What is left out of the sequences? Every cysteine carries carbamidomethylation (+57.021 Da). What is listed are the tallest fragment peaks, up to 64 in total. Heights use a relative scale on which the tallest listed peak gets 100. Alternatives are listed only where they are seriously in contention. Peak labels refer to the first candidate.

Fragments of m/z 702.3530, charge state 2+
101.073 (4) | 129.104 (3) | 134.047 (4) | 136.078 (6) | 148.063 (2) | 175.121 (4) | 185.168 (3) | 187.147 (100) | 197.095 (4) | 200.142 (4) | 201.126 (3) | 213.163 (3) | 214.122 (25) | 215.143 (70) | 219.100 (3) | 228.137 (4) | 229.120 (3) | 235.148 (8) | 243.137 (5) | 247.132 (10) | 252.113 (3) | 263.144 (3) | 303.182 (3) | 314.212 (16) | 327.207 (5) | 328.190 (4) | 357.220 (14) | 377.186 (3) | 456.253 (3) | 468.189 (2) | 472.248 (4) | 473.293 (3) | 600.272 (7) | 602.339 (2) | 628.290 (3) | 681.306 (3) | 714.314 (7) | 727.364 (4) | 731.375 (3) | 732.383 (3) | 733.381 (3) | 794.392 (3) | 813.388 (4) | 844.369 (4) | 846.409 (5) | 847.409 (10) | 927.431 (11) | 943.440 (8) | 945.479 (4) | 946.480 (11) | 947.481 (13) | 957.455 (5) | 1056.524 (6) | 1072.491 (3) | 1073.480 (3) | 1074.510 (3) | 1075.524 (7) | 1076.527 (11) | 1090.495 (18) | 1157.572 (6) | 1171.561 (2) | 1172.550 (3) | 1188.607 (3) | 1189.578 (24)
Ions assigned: 134.047 is y1, 247.132 is y2, 600.272 is y5, 714.314 is y6, 813.388 is y7, 927.431 is y8, 1090.495 is y9, 215.143 is b2, 314.212 is b3, 1157.572 is b10, 229.120 is y2-H2O, 1072.491 is y9-H2O, 1171.561 is y10-H2O, 187.147 is a2, 185.168 is int. IV-CO, 213.163 is int. IV, 214.122 is int. NV, 235.148 is int. VY-CO, 243.137 is int. EL, 252.113 is int. NH, 263.144 is int. VY, 377.186 is int. VYN, 468.189 is int. NHSE, 136.078 is imm Y
Potential peptides: {"TIVYNVNHSELD": 0.99}
Modified residues: none | Precursor error: +13.2 ppm | Cleavages seen: 8 of 11 | Residues whose order the peaks leave open: T1-I2, H8-E10

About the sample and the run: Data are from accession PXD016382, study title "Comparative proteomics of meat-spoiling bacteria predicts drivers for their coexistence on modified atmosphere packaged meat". The sample: material: bacterial cells; medium: meat simulation medium; time: exponential growth phase. The digesting enzyme was trypsin. Peptides were fragmented with HCD and the spectra were recorded on Q Exactive HF-X.